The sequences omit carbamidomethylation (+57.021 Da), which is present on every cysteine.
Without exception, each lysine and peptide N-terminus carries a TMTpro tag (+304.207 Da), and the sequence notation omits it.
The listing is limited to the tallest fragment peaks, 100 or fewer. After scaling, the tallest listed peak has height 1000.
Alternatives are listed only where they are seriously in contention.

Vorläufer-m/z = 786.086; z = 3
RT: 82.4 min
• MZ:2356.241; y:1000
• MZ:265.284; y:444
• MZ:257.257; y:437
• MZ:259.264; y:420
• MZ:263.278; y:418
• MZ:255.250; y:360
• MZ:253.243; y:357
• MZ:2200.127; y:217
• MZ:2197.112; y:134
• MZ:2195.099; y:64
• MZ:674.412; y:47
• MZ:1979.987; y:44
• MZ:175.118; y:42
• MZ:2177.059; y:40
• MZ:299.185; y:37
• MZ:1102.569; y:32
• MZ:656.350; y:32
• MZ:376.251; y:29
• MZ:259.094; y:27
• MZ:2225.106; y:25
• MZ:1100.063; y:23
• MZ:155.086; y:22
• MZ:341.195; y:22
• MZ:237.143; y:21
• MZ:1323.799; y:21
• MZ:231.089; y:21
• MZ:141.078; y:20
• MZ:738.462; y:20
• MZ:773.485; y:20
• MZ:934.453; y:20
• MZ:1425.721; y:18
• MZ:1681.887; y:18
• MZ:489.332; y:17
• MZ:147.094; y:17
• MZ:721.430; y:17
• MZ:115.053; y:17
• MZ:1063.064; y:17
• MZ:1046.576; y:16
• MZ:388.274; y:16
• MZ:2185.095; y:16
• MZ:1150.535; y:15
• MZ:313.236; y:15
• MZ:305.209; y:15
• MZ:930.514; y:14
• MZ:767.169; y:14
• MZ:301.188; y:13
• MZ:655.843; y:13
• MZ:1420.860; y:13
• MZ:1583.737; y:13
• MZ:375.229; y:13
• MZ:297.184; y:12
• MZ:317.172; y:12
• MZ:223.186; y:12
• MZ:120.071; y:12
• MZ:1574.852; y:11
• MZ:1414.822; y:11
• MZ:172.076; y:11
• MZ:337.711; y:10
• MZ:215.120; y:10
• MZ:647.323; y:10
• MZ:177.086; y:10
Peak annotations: {"175.118": "y1 +R", "738.462": "y3 +MK", "655.843": "y9^2+", "1425.721": "y10 +D", "1583.737": "y12 +AS", "934.453": "y15^2+ +GQV", "376.251": "b1 +A", "489.332": "b2 +L", "674.412": "b4 +GQ", "773.485": "b5 +V", "1046.576": "b8 +ASD", "721.430": "y3-17", "647.323": "y9-17^2+", "2356.241": "precursor"}
Leading candidate: ALGQVASDSSGPEDMKR (90%)
Monoisotopic mass: 2355.2350 Da
Bond coverage: 8 of 16
Measured neutral mass: 2355.236 Da

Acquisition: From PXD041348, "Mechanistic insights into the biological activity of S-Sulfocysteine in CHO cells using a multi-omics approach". The sample material stems from Cricetulus griseus. Recorded for this sample: run type: fraction series; strain: CHO-K1 GS; material: cells; extract: tryptic peptides, high pH reversed-phase fraction; fraction: fraction 3. Enzyme: trypsin. The peptides were measured on timsTOF Pro.